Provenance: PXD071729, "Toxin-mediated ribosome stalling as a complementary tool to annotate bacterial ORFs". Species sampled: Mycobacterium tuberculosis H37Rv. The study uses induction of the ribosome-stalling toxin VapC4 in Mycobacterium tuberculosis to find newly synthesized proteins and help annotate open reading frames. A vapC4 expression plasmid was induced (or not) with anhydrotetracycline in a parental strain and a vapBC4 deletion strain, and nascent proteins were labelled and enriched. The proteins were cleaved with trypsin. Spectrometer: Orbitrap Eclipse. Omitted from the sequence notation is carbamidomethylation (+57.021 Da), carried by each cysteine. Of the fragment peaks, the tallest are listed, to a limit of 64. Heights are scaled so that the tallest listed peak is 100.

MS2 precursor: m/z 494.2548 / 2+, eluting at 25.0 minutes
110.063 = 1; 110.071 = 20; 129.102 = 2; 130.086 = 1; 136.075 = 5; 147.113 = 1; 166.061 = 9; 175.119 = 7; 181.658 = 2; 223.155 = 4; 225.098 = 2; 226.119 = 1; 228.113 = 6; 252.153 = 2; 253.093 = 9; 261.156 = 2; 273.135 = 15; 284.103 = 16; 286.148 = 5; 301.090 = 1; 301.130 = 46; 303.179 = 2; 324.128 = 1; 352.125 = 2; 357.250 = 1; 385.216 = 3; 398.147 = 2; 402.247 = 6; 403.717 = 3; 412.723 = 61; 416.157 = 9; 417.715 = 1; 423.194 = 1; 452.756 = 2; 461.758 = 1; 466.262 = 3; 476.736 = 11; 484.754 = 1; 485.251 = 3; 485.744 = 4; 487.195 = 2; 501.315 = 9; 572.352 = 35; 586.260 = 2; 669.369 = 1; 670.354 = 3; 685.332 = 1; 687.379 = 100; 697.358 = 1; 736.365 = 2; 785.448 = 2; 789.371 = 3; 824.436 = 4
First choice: YHDAVVQR, near certain, 99%
PTMs: none | Elemental formula: C43H66N14O13 | Calculated mass: 986.4934 Da | Matched intensity: 82% | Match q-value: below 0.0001 | Source protein: Probable fatty acid synthase Fas (Fatty acid synthetase) (fas, P95029) | Location: 2510-2517 | Taxon: Mycobacterium tuberculosis | Neutral mass: 986.495 Da
Fragment annotation: 110.071 = imm H | 136.075 = imm Y | 175.119 = y1 | 225.098 = int(HD-CO) | 253.093 = int(HD) | 273.135 = a2 | 286.148 = y2-NH3 | 301.130 = b2 | 303.179 = y2 | 324.128 = int(HDA) | 385.216 = y3-NH3 | 398.147 = b3-H2O | 402.247 = y3 | 403.717 = y7-H2O(2+) | 412.723 = y7(2+) | 416.157 = b3 | 485.251 = prec-H2O(2+) | 485.744 = prec-NH3(2+) | 487.195 = b4 | 501.315 = y4 | 572.352 = y5 | 586.260 = b5 | 669.369 = y6-H2O | 670.354 = y6-NH3 | 685.332 = b6 | 687.379 = y6 | 824.436 = y7